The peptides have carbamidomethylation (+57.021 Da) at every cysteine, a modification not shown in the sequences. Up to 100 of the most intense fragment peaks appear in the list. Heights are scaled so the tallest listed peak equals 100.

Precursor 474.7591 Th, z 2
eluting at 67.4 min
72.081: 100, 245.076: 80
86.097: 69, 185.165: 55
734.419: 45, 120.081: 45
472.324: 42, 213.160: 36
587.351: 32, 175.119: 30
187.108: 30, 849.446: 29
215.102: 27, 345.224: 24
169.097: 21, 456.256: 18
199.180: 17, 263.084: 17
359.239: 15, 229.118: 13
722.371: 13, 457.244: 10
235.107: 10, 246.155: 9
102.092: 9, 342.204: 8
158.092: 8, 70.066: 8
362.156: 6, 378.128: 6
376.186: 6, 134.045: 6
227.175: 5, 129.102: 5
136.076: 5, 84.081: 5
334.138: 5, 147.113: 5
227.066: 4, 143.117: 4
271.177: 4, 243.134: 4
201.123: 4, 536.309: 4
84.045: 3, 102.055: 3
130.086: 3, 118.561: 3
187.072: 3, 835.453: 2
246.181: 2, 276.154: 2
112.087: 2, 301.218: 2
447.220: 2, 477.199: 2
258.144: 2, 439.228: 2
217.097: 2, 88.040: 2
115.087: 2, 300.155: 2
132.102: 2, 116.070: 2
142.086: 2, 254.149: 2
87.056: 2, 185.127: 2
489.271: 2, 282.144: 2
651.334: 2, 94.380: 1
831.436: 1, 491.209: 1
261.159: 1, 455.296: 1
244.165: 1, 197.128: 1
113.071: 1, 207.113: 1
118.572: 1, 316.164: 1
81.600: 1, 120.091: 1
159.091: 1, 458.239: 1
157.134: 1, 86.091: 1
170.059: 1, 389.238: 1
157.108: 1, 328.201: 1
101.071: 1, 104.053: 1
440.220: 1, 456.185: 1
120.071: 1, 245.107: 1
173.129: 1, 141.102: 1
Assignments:
175.12	y1 +R
246.16	y2 +A
359.24	y3 +L
472.32	y4 +L
587.35	y5 +D
734.42	y6 +F
849.45	y7 +D
215.10	b2 +VD
477.20	b4 +FD
157.11	y1-H2O
158.09	y1-NH3
455.30	y4-NH3
831.44	y7-H2O
187.11	a2
157.13	internal-LA-CO
185.13	internal-LA
201.12	internal-DL-CO
229.12	internal-DL
342.20	internal-DLL
376.19	internal-FDL
378.13	internal-DFD
489.27	internal-FDLL
72.08	V immonium
86.10	L/I immonium
88.04	D immonium
112.09	R-NH3 immonium
120.08	F immonium
Leading candidate: VDFDLLAR, firm
PTMs: none; Chemical formula: C43H69N11O13; Bonds covered: 7 of 7; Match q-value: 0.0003; Protein's organism: Segatella baroniae; Neutral mass: 947.504 Da
Apparently also in the isolation window: LLADFLEK [z=2] - y1 147.11, b2 227.18, y2 276.15, y3 389.24, y4 536.31, y5 651.33, y6 722.37, y7 835.45

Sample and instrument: The sample was prepared from Segatella baroniae B14. Sample details: strain: B14; material: cells; medium: M2-B. Proteolytic enzyme: trypsin. The mass spectrometer used was Q Exactive HF, with HCD as the fragmentation method.